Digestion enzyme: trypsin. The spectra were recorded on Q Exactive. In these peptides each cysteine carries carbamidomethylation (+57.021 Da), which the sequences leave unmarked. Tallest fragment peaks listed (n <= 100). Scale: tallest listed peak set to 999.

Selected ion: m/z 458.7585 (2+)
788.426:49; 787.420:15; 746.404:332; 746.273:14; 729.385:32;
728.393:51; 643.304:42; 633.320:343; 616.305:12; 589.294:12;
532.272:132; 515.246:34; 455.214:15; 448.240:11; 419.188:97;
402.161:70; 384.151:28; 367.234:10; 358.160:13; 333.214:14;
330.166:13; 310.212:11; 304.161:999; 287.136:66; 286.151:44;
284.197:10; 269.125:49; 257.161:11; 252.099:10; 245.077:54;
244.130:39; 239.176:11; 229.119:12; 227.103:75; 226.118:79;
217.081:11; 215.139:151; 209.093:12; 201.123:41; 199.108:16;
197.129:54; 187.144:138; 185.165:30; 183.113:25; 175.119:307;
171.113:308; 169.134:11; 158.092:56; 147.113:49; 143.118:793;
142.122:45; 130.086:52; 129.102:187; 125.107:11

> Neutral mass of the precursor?
Computed: 915.502 Da. Method: (m/z − 1.00728) × 2.

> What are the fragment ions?
* 175.119 = y1
* 304.161 = y2
* 419.188 = y3
* 532.272 = y4
* 633.320 = y5
* 746.404 = y6
* 171.113 = b2
* 284.197 = b3
* 158.092 = y1-NH3
* 286.151 = y2-H2O
* 287.136 = y2-NH3
* 402.161 = y3-NH3
* 515.246 = y4-NH3
* 728.393 = y6-H2O
* 367.234 = b4-H2O
* 143.118 = a2
* 187.144 = internal LT-CO
* 197.129 = internal LT-H2O
* 201.123 = internal ID-CO
* 215.139 = internal LT
* 217.081 = internal DE-CO
* 229.119 = internal ID
* 245.077 = internal DE
* 330.166 = internal TID
* 358.160 = internal IDE

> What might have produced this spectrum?
AVLTIDER
Certainty: 99%

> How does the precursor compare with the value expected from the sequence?
The error is -0.1 ppm, given a calculated m/z of 458.7585.